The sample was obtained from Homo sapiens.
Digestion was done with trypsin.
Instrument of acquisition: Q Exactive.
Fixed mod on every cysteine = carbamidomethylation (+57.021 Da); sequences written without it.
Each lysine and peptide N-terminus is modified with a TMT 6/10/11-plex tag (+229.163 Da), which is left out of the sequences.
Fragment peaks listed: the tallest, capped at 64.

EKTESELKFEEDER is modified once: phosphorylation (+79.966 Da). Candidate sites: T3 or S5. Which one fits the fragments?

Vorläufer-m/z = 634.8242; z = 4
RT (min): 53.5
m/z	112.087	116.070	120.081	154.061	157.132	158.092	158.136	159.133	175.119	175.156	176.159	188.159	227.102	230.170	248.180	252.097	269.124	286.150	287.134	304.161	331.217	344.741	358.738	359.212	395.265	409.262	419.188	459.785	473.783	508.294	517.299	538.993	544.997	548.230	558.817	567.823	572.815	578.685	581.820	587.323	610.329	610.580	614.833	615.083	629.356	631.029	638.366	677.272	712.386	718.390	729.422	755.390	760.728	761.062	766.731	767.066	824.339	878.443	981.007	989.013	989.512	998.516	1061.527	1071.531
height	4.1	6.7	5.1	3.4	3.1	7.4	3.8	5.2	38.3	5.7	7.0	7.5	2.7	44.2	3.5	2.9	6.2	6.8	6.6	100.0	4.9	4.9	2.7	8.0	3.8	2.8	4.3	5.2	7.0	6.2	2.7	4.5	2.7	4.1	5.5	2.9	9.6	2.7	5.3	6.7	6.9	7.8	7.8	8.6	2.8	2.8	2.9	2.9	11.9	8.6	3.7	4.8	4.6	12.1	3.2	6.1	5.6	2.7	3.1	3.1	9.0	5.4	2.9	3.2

Position of the modification: S5. Written out: EKTES(ph)ELKFEEDER. Placement on S5 fits b3^2 at 409.262 and b4^2 at 473.783; placement on T3 does not.

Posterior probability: 0.98
Annotation: y1 +R = 175.119 | y2 +E = 304.161 | y3 +D = 419.188 | y4 +E = 548.230 | y5 +E = 677.272 | y6 +F = 824.339 | b1 +E = 359.212 | b2^2 +K = 358.738 | b3^2 +T = 409.262 | b4^2 +E = 473.783 | y1-17 = 158.092 | y2-18 = 286.150 | y2-17 = 287.134 | b5-98^2 = 508.294 | b6-98^2 = 572.815 | b7-98^2 = 629.356 | a1 = 331.217 | precursor-98^4 = 610.329 | R-17 immonium = 112.087 | F immonium = 120.081 | cleaved tag = 230.170 | precursor-98^4 iso1 = 610.580